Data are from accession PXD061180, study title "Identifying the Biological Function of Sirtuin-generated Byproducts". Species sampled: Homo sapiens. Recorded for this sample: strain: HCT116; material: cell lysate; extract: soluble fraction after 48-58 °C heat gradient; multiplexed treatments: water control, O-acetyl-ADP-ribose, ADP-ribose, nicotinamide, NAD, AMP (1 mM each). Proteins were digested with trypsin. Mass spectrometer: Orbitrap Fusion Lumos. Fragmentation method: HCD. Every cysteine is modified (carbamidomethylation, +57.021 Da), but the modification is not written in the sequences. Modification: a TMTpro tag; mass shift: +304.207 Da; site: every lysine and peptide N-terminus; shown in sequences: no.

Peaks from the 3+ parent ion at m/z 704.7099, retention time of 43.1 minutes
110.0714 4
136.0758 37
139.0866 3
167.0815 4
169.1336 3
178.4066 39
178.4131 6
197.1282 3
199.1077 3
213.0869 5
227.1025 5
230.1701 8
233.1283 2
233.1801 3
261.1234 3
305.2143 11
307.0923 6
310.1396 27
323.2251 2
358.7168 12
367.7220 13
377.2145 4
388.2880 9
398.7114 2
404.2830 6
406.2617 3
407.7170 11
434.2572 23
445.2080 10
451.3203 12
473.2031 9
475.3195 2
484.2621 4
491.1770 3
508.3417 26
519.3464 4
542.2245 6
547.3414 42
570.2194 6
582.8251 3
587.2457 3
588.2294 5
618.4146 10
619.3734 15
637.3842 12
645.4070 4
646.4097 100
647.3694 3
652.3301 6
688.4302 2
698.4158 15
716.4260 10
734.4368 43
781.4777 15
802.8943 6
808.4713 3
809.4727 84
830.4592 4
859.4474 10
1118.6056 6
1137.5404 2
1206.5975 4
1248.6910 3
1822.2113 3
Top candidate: ELVYPPDYN(-nh3)PEGK [70%]; anything else [30%]
Neutral mass: 2111.108 Da
Assigned peaks:
m/z 136.08: Imm-Y
m/z 199.11: int(PE-28)
m/z 213.09: int(PD)
m/z 227.10: int(PE)
m/z 233.13: int(YP-28)
m/z 261.12: int(YP)
m/z 305.21: intact tag
m/z 310.14: int(PPD)
m/z 358.72: y4-18^2
m/z 367.72: y4^2
m/z 406.26: a1
m/z 407.72: y5-17^2
m/z 434.26: b1
m/z 451.32: y1
m/z 473.20: int(YPPD)
m/z 508.34: y2
m/z 519.35: a2
m/z 547.34: b2
m/z 570.22: int(PPDYN(-nh3))
m/z 618.41: a3
m/z 619.37: y3-18
m/z 637.38: y3
m/z 646.41: b3
m/z 652.33: y9^2
m/z 716.43: y4-18
m/z 734.44: y4
m/z 781.48: a4
m/z 809.47: b4
m/z 1118.61: b7
m/z 1206.60: y8